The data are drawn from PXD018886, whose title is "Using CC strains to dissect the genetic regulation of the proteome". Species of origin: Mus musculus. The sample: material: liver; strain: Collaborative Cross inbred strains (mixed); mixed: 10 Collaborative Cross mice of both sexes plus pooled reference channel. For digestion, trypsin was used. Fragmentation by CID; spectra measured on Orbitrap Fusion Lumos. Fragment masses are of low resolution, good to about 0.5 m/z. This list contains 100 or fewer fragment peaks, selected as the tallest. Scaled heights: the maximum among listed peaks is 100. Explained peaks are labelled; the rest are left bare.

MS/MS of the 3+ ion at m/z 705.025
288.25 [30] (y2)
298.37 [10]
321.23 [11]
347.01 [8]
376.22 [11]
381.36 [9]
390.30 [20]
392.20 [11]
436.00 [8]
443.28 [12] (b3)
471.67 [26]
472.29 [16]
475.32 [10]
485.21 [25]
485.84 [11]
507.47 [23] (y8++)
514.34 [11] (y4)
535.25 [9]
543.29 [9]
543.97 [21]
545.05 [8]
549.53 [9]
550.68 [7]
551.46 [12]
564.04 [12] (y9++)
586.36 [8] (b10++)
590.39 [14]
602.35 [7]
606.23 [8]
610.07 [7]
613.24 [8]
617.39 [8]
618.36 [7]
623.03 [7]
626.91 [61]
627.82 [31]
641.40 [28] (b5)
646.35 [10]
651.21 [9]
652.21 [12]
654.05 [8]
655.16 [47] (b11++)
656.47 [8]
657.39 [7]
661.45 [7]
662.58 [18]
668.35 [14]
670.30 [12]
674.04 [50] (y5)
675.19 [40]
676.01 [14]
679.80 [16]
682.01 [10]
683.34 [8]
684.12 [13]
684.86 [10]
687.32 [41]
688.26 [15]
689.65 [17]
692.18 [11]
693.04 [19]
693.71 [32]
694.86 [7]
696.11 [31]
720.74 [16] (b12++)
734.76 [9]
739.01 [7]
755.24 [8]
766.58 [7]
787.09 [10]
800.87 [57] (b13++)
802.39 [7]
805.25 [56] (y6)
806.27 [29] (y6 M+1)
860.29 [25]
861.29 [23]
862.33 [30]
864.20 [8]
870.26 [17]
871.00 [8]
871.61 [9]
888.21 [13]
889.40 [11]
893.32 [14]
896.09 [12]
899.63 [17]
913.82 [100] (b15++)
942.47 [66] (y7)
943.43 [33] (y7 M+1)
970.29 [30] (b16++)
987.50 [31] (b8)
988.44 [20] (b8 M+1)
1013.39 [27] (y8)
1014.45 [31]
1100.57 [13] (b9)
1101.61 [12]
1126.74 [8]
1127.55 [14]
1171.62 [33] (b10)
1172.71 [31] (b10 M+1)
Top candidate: [+229.1629]-VGGPTC[+57.0215]SVIAHMC[+57.0215]PEIR - secure
Calculated monoisotopic mass: 2112.0481 Da
Backbone bonds with an ion: 10 of 16
Protein: UDP-glucose 6-dehydrogenase (Ugdh, O70475)
Species: Mus musculus
Precursor neutral mass: 2112.053 Da
Termini: one end was not made by the enzyme